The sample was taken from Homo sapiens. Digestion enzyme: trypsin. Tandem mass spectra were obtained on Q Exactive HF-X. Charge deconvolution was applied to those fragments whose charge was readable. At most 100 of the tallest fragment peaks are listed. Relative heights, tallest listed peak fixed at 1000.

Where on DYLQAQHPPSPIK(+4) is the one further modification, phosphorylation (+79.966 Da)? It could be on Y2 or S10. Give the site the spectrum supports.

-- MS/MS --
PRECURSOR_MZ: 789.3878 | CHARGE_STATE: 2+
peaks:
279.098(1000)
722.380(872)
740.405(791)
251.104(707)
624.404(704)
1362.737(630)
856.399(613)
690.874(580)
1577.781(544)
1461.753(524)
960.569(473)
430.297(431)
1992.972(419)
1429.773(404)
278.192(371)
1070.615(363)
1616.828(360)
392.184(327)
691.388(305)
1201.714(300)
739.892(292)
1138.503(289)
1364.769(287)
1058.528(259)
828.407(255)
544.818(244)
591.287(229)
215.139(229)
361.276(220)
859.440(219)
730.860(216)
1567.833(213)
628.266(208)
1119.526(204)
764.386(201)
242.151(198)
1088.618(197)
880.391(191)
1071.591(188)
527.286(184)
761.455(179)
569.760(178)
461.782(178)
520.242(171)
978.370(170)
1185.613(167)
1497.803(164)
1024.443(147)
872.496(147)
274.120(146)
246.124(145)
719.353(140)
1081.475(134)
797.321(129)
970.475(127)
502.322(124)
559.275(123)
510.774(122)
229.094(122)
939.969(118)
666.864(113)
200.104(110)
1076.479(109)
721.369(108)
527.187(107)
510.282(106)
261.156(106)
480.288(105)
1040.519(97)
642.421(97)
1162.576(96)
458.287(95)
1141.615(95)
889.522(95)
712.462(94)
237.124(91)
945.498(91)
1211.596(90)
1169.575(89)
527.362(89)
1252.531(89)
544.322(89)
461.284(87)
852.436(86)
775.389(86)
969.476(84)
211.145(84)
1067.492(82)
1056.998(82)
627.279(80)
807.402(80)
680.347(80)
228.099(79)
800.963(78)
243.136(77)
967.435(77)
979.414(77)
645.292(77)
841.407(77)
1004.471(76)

Localization to S10 is in line with b(2) at 279.098, y(6) at 722.380 and b(7) at 856.399; localization to Y2 is not. The modification is placed on S10, which gives DYLQAQHPPS(ph)PIK(+4).

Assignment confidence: confident
Ions assigned: {"y(3)": 361.28, "y(6)": 722.38, "y(7)": 859.44, "y(9)": 1058.53, "b(2)": 279.10, "b(3)": 392.18, "b(4)": 520.24, "b(7)": 856.40, "y(4)-H3PO4": 430.30, "y(6)-H3PO4": 624.40, "y(8)-H3PO4": 889.52, "y(8)-NH3": 970.48, "y(9)-H3PO4": 960.57, "y(9)-H2O": 1040.52, "y(10)-H3PO4": 1088.62, "y(10)-NH3": 1169.58, "y(10)-H3PO4²⁺": 544.82, "y(12)-H3PO4": 1364.77, "b(10)-H3PO4": 1119.53, "a(2)": 251.10, "a(7)": 828.41, "parent-H3PO4²⁺": 740.41, "parent": 1577.78, "QA internal": 200.10, "PI internal": 211.15, "LQ internal": 242.15}